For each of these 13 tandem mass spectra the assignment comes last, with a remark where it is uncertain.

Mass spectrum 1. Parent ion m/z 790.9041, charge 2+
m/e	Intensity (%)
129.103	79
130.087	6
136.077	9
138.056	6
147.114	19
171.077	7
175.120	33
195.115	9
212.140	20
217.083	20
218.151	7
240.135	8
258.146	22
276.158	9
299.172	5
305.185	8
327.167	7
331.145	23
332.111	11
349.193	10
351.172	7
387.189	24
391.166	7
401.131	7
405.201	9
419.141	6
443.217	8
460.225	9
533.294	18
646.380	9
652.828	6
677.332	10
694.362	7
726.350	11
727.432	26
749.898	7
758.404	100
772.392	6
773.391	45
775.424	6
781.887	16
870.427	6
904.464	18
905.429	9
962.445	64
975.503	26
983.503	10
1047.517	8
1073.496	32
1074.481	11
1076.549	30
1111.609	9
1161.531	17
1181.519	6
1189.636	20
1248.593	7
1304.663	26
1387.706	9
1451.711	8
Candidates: {"KM[+15.9949]DLTAEELKEEK selected as M+1": "firm, 99%"}
PTMs: oxidation on M2; Intensity explained: 56%; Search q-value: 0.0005; Precursor neutral mass: 1579.794 Da (M+1 peak); Order not fixed by the main ion series: M2-D3
Labelled peaks: 147.114 [y1] | 276.158 [y2] | 405.201 [y3] | 533.294 [y4] | 646.380 [y5] | 775.424 [y6] | 904.464 [y7] | 975.503 [y8] | 1076.549 [y9] | 1189.636 [y10] | 1451.711 [y12] | 726.350 [y12^2] | 391.166 [b3] | 1047.517 [b9] | 1304.663 [b11] | 652.828 [b11^2] | 129.103 [y1-H2O] | 130.087 [y1-NH3] | 258.146 [y2-H2O] | 387.189 [y3-H2O] | 758.404 [y6-NH3] | 1387.706 [y12-CH4SO] | 212.140 [b2-CH4SO] | 327.167 [b3-CH4SO] | 870.427 [b8-CH4SO] | 983.503 [b9-CH4SO] | 1111.609 [b10-CH4SO] | 781.887 [precursor-NH3^2] | 443.217 [internal AEEL]

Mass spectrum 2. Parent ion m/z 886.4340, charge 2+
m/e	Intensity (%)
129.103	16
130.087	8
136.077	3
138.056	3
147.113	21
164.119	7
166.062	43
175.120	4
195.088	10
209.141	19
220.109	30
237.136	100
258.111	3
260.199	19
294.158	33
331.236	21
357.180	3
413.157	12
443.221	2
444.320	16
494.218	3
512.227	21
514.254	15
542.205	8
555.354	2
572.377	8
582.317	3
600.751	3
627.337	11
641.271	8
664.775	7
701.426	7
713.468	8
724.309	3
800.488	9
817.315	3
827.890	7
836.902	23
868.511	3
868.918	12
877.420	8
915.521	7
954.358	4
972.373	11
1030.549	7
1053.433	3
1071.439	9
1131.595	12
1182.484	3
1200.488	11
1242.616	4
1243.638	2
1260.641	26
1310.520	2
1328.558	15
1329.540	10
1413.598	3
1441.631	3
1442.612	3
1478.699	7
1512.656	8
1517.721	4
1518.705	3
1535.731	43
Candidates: {"VHGW[+31.9898]ETDDVEQIAIK": "good, 90%"}
PTMs: dioxidation on W4; Intensity explained: 78%; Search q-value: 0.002; Precursor neutral mass: 1770.853 Da; Order not fixed by the main ion series: none
Labelled peaks: 147.113 [y1] | 260.199 [y2] | 331.236 [y3] | 444.320 [y4] | 572.377 [y5] | 701.426 [y6] | 800.488 [y7] | 915.521 [y8] | 1030.549 [y9] | 1131.595 [y10] | 1260.641 [y11] | 1478.699 [y12] | 1535.731 [y13] | 836.902 [y14^2] | 237.136 [b2] | 294.158 [b3] | 512.227 [b4] | 641.271 [b5] | 972.373 [b8] | 1071.439 [b9] | 1200.488 [b10] | 600.751 [b10^2] | 1328.558 [b11] | 664.775 [b11^2] | 1441.631 [b12] | 1512.656 [b13] | 129.103 [y1-H2O] | 130.087 [y1-NH3] | 555.354 [y5-NH3] | 1242.616 [y11-H2O] | 1517.721 [y13-H2O] | 1518.705 [y13-NH3] | 827.890 [y14-H2O^2] | 494.218 [b4-H2O] | 724.309 [b6-H2O] | 954.358 [b8-H2O] | 1053.433 [b9-H2O] | 1182.484 [b10-H2O] | 1310.520 [b11-H2O] | 209.141 [a2] | 877.420 [precursor-H2O^2] | 195.088 [internal HG] | 258.111 [internal EQ] | 357.180 [internal VEQ] | 413.157 [internal HGW[+31.9898]] | 542.205 [internal HGW[+31.9898]E]

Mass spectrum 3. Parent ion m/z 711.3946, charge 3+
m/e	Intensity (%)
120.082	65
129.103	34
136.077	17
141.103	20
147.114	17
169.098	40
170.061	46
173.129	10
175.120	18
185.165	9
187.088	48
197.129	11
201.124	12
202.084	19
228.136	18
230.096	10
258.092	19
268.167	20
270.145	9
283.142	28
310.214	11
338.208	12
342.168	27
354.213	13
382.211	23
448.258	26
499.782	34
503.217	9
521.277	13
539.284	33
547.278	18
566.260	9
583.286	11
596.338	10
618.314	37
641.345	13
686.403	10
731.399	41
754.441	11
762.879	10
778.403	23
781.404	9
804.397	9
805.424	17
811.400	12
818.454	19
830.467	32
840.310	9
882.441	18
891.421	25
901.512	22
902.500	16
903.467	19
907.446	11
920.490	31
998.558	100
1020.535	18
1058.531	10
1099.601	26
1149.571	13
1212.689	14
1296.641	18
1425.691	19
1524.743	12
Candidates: {"[-18.0106]-ELINSPANVLTPAVLAEEAAK": "fair, 65%"}
Precursor neutral mass: 2131.162 Da
Labelled peaks: 147.114 [y1] | 547.278 [y5] | 618.314 [y6] | 731.399 [y7] | 830.467 [y8] | 901.512 [y9] | 998.558 [y10] | 499.782 [y10^2] | 1099.601 [y11] | 1212.689 [y12] | 338.208 [b3] | 539.284 [b5] | 920.490 [b9] | 129.103 [y1-H2O] | 201.124 [y2-NH3] | 521.277 [b5-H2O] | 804.397 [b8-NH3] | 903.467 [b9-NH3] | 197.129 [a2] | 310.214 [a3] | 268.167 [internal PAV] | 270.145 [internal TPA] | 283.142 [internal PAN] | 382.211 [internal PANV]

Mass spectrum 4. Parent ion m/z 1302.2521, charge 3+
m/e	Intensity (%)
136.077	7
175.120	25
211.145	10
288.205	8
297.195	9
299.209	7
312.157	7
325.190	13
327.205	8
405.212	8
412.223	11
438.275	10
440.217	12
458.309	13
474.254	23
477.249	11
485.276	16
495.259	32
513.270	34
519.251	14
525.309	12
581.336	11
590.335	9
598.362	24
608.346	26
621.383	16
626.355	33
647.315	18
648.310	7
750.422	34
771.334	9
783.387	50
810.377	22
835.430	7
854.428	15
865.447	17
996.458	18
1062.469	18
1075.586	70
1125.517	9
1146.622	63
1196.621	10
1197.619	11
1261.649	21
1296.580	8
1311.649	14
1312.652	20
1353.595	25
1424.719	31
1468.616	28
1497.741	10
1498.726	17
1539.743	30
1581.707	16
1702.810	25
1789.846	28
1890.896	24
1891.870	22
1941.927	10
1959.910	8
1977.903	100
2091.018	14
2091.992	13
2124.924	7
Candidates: {"AGAPVDQTISALSEYM[+15.9949]EPGDC[+57.0215]IIDGGNEWYQNTER selected as M+2": "good, 85%"}
PTMs: oxidation on M16 and carbamidomethylation on C21; Intensity explained: 18%; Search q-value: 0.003; Precursor neutral mass: 3903.734 Da (M+2 peak); Order not fixed by the main ion series: A1-E17, P18-I22, G26-N27, T33-E34
Labelled peaks: 175.120 [y1] | 405.212 [y3] | 519.251 [y4] | 647.315 [y5] | 810.377 [y6] | 996.458 [y7] | 1125.517 [y8] | 1296.580 [y10] | 1353.595 [y11] | 1468.616 [y12] | 1581.707 [y13] | 1062.469 [y18^2] | 835.430 [b9-H2O] | 136.077 [imm. Y]

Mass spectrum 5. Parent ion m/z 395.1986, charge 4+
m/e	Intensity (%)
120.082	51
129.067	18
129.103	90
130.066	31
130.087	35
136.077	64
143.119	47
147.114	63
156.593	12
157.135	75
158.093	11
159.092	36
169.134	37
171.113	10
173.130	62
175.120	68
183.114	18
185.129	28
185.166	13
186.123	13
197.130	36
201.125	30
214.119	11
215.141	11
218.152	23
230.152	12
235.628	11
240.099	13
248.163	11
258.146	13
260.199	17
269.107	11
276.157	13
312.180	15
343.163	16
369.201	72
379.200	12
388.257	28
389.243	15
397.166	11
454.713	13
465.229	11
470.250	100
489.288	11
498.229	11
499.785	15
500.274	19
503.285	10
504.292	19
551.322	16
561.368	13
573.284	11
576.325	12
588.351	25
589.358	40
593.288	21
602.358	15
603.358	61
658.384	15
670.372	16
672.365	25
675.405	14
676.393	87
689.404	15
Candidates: {"PVMHQWESITGHR": "firm, 99%"}
PTMs: none; Intensity explained: 27%; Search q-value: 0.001; Precursor neutral mass: 1576.765 Da; Order not fixed by the main ion series: P1-V2, M3-H4, W6-E7
Labelled peaks: 175.120 [y1] | 312.180 [y2] | 156.593 [y2^2] | 369.201 [y3] | 470.250 [y4] | 235.628 [y4^2] | 670.372 [y6] | 197.130 [b2] | 465.229 [b4] | 593.288 [b5] | 454.713 [b7^2] | 498.229 [b8^2] | 158.093 [y1-NH3] | 169.134 [a2] | 397.166 [internal MHQ] | 159.092 [imm. W]

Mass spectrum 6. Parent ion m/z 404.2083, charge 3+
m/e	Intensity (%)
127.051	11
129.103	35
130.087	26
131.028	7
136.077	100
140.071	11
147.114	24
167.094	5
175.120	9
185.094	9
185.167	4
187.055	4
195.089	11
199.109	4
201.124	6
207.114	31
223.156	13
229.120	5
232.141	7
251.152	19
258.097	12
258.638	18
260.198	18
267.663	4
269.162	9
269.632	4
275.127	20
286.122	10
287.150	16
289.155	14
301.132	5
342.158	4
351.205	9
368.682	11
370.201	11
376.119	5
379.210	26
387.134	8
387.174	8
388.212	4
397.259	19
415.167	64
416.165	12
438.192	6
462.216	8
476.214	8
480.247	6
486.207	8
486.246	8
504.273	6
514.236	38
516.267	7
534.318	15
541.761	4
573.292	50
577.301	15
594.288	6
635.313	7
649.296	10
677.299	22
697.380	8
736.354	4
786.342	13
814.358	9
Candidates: {"M[+15.9949]GVE[-18.0106]VYHHLK": "fair, 65%"}
Precursor neutral mass: 1209.603 Da
Labelled peaks: 147.114 [y1] | 260.198 [y2] | 397.259 [y3] | 534.318 [y4] | 267.663 [y4^2] | 697.380 [y5] | 415.167 [b4] | 514.236 [b5] | 677.299 [b6] | 814.358 [b7] | 476.214 [b8^2] | 129.103 [y1-H2O] | 130.087 [y1-NH3] | 187.055 [b2-H2O] | 286.122 [b3-H2O] | 387.174 [a4] | 223.156 [internal HL-CO] | 251.152 [internal HL] | 275.127 [internal HH] | 301.132 [internal YH] | 388.212 [internal HHL] | 438.192 [internal YHH] | 136.077 [imm. Y]

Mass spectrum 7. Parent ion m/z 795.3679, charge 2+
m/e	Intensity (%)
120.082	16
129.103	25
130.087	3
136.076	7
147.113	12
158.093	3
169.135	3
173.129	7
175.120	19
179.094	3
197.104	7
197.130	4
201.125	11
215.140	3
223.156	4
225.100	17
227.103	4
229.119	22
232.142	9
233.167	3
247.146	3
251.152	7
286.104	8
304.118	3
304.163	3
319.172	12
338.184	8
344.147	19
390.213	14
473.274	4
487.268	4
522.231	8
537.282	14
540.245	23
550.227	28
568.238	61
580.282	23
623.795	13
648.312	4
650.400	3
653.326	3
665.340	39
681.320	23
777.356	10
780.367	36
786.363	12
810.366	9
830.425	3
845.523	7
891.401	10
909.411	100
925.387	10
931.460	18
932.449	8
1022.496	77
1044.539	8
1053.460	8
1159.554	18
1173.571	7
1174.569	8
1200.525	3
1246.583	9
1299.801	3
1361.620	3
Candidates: {"[+27.9949]-SLDSHIEDQFASGR": "tentative, 60%", "S[+27.9949]LDSHIEDQFASGR": "speculative, 30%"}
Positional isomers that this scan does not fully resolve.
Precursor neutral mass: 1588.721 Da
Labelled peaks (best match): 175.120 [y1] | 232.142 [y2] | 319.172 [y3] | 390.213 [y4] | 537.282 [y5] | 665.340 [y6] | 780.367 [y7] | 909.411 [y8] | 1022.496 [y9] | 1159.554 [y10] | 580.282 [y10^2] | 1246.583 [y11] | 623.795 [y11^2] | 1361.620 [y12] | 229.119 [b2] | 344.147 [b3] | 568.238 [b5] | 681.320 [b6] | 810.366 [b7] | 925.387 [b8] | 1053.460 [b9] | 1200.525 [b10] | 158.093 [y1-NH3] | 648.312 [y6-NH3] | 891.401 [y8-H2O] | 550.227 [b5-H2O] | 201.125 [a2] | 540.245 [a5] | 653.326 [a6] | 786.363 [precursor-H2O^2] | 197.104 [internal SH-CO] | 223.156 [internal HI-CO] | 225.100 [internal SH] | 251.152 [internal HI] | 338.184 [internal SHI] | 120.082 [imm. F]

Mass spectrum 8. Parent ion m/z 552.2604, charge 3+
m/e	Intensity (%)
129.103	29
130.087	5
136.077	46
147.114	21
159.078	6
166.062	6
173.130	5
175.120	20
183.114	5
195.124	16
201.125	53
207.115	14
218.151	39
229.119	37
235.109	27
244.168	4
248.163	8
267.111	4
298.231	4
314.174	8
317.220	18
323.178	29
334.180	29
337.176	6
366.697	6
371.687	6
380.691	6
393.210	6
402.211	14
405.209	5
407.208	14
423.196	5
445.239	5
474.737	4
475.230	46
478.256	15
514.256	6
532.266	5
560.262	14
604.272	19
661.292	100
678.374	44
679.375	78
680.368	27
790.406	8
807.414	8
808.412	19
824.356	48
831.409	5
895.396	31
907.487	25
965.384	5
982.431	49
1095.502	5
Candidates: {"[+27.9949]-HKEHISAYGEGNER": "fair, 80%"}
Precursor neutral mass: 1653.759 Da
Labelled peaks: 175.120 [y1] | 475.230 [y4] | 604.272 [y5] | 661.292 [y6] | 824.356 [y7] | 895.396 [y8] | 982.431 [y9] | 1095.502 [y10] | 166.062 [b1] | 423.196 [b3] | 560.262 [b4] | 337.176 [b5^2] | 380.691 [b6^2] | 831.409 [b7] | 371.687 [b6-H2O^2] | 407.208 [b7-H2O^2] | 532.266 [a4] | 159.078 [internal SA] | 173.130 [internal IS-CO] | 183.114 [internal IS-H2O] | 201.125 [internal IS] | 207.115 [internal AY-CO] | 235.109 [internal AY] | 267.111 [internal EH] | 136.077 [imm. Y]

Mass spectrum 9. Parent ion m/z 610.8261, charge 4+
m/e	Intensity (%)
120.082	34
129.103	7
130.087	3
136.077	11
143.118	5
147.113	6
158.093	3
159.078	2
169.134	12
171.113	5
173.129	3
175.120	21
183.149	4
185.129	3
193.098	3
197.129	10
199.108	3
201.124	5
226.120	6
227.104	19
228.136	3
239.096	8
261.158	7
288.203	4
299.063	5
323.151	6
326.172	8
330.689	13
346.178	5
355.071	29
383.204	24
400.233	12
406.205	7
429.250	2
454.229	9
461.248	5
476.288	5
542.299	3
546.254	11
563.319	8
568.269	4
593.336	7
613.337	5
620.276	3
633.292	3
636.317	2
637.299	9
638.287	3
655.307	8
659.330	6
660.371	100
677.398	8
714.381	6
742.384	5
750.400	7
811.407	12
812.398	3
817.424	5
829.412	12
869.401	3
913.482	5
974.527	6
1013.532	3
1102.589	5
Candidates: {"PVPFTAESLAPEVQNSIPSSLTR": "firm, 99%"}
PTMs: none; Intensity explained: 60%; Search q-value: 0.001; Precursor neutral mass: 2439.275 Da; Order not fixed by the main ion series: P1-V2, P3-T5, L9-A10, P11-V13, N15-I17, S20-T22
Labelled peaks: 175.120 [y1] | 476.288 [y4] | 563.319 [y5] | 660.371 [y6] | 330.689 [y6^2] | 974.527 [y9] | 1102.589 [y10] | 714.381 [y13^2] | 197.129 [b2] | 542.299 [b5] | 613.337 [b6] | 742.384 [b7] | 829.412 [b8] | 1013.532 [b10] | 158.093 [y1-NH3] | 811.407 [b8-H2O] | 169.134 [a2] | 173.129 [internal SL-CO] | 185.129 [internal LA] | 199.108 [internal PE-CO] | 201.124 [internal SL] | 227.104 [internal PE] | 228.136 [internal VQ] | 326.172 [internal PEV] | 346.178 [internal PFT] | 454.229 [internal PEVQ] | 546.254 [internal PFTAE] | 633.292 [internal PFTAES] | 655.307 [internal PEVQNS] | 120.082 [imm. F]

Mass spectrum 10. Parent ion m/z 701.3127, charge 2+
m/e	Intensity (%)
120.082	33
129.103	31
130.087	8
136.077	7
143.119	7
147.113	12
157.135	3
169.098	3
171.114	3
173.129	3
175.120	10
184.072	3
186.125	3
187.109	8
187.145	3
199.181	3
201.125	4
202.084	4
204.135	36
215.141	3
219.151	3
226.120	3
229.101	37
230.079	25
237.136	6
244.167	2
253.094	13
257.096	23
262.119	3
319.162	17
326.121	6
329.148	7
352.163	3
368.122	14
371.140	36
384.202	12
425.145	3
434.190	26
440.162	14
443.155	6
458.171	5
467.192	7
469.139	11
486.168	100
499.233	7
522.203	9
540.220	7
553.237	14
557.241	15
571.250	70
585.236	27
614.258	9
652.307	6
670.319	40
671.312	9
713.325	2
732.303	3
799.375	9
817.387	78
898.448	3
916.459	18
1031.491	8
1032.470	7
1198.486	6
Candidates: {"C[+39.9949]LNDVFVHDDGK": "fair, 75%"}
Precursor neutral mass: 1400.611 Da
Labelled peaks: 147.113 [y1] | 204.135 [y2] | 319.162 [y3] | 434.190 [y4] | 571.250 [y5] | 670.319 [y6] | 817.387 [y7] | 916.459 [y8] | 1031.491 [y9] | 257.096 [b2] | 371.140 [b3] | 486.168 [b4] | 585.236 [b5] | 732.303 [b6] | 1198.486 [b10] | 129.103 [y1-H2O] | 130.087 [y1-NH3] | 186.125 [y2-H2O] | 187.109 [y2-NH3] | 553.237 [y5-H2O] | 652.307 [y6-H2O] | 799.375 [y7-H2O] | 898.448 [y8-H2O] | 469.139 [b4-NH3] | 229.101 [a2] | 458.171 [a4] | 557.241 [a5] | 202.084 [internal ND-CO] | 230.079 [internal ND] | 237.136 [internal VH] | 253.094 [internal HD] | 329.148 [internal NDV] | 352.163 [internal VHD] | 368.122 [internal HDD] | 384.202 [internal FVH] | 425.145 [internal HDDG] | 467.192 [internal VHDD] | 499.233 [internal FVHD] | 120.082 [imm. F]

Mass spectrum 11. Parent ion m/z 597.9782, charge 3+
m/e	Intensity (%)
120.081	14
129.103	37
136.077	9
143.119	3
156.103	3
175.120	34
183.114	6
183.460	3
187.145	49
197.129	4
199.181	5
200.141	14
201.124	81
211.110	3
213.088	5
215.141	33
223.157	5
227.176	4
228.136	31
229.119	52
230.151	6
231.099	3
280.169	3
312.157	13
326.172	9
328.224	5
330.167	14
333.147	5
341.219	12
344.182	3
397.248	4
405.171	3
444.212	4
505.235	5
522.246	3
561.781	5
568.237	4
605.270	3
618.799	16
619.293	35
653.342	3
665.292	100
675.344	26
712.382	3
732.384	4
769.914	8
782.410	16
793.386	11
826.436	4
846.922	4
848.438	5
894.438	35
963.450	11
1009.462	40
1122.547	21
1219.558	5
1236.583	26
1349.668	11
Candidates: {"VETLLNLDTKPYS[+27.9949]DR": "good, 85%"}
PTMs: formylation on S13; Intensity explained: 82%; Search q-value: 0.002; Precursor neutral mass: 1790.913 Da; Order not fixed by the main ion series: S13-D14
Labelled peaks: 175.120 [y1] | 405.171 [y3] | 568.237 [y4] | 665.292 [y5] | 333.147 [y5^2] | 793.386 [y6] | 894.438 [y7] | 1009.462 [y8] | 505.235 [y8^2] | 1122.547 [y9] | 561.781 [y9^2] | 1236.583 [y10] | 618.799 [y10^2] | 1349.668 [y11] | 675.344 [y11^2] | 782.410 [y13^2] | 846.922 [y14^2] | 229.119 [b2] | 330.167 [b3] | 1219.558 [y10-NH3] | 211.110 [b2-H2O] | 312.157 [b3-H2O] | 653.342 [b6-NH3] | 201.124 [a2] | 187.145 [internal TL-CO] | 197.129 [internal TL-H2O] | 199.181 [internal LL-CO] | 200.141 [internal LN-CO] | 213.088 [internal ET-H2O] | 215.141 [internal TL] | 227.176 [internal LL] | 228.136 [internal LN] | 230.151 [internal TK] | 231.099 [internal ET] | 326.172 [internal ETL-H2O] | 328.224 [internal TLL] | 341.219 [internal LLN] | 344.182 [internal ETL] | 444.212 [internal NLDT] | 136.077 [imm. Y]

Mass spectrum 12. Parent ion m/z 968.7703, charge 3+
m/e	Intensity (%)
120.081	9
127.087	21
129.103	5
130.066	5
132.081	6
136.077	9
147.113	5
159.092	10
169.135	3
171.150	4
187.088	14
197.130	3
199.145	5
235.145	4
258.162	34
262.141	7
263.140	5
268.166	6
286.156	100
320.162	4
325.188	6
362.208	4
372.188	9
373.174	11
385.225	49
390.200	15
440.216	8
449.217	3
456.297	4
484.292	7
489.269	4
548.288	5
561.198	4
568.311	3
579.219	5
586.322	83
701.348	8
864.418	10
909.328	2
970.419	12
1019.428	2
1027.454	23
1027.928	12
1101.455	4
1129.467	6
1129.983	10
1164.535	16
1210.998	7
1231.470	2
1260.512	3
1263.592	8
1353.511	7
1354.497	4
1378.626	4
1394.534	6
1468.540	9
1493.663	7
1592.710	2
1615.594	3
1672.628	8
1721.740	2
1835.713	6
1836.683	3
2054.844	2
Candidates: {"VWVVYGFN[+0.9840]GC[+57.0215]EVDDVHYYDPVQDK": "fair, 70%"}
Precursor neutral mass: 2903.289 Da
Labelled peaks: 147.113 [y1] | 262.141 [y2] | 390.200 [y3] | 489.269 [y4] | 586.322 [y5] | 701.348 [y6] | 864.418 [y7] | 1164.535 [y9] | 1263.592 [y10] | 1378.626 [y11] | 1493.663 [y12] | 1592.710 [y13] | 1721.740 [y14] | 1129.467 [y19^2] | 1210.998 [y20^2] | 286.156 [b2] | 385.225 [b3] | 484.292 [b4] | 129.103 [y1-H2O] | 372.188 [y3-H2O] | 373.174 [y3-NH3] | 187.088 [y3-NH3^2] | 568.311 [y5-H2O] | 258.162 [a2] | 456.297 [a4] | 169.135 [internal PV-CO] | 171.150 [internal VV-CO] | 197.130 [internal PV] | 199.145 [internal VV] | 235.145 [internal VY-CO] | 263.140 [internal VY] | 320.162 [internal VYG] | 325.188 [internal PVQ] | 362.208 [internal VVY] | 440.216 [internal DPVQ] | 548.288 [internal WVVY] | 579.219 [internal HYYD] | 120.081 [imm. F] | 136.077 [imm. Y] | 159.092 [imm. W]

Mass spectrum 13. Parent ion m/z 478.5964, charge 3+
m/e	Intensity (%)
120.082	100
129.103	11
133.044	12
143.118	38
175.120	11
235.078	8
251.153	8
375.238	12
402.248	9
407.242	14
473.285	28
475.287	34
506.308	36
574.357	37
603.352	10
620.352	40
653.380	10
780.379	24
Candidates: {"HLGVVFC[+57.0215]FANIR selected as M+1": "good, 90%"}
PTMs: carbamidomethylation on C7; Intensity explained: 66%; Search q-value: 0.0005; Precursor neutral mass: 1432.767 Da (M+1 peak); Order not fixed by the main ion series: H1-L2, G3-V4, N10-I11
Labelled peaks: 175.120 [y1] | 402.248 [y3] | 473.285 [y4] | 620.352 [y5] | 780.379 [y6] | 251.153 [b2] | 407.242 [b4] | 506.308 [b5] | 653.380 [b6] | 120.082 [imm. F] | 133.044 [imm. C(cam)]

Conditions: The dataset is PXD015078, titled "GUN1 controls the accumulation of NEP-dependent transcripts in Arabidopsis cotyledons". The origin of the sample is Arabidopsis thaliana. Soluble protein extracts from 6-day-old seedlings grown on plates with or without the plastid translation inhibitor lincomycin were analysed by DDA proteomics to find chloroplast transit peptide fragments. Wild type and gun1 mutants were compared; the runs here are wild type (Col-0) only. Enzyme: trypsin. Tandem mass spectra were obtained on Q Exactive.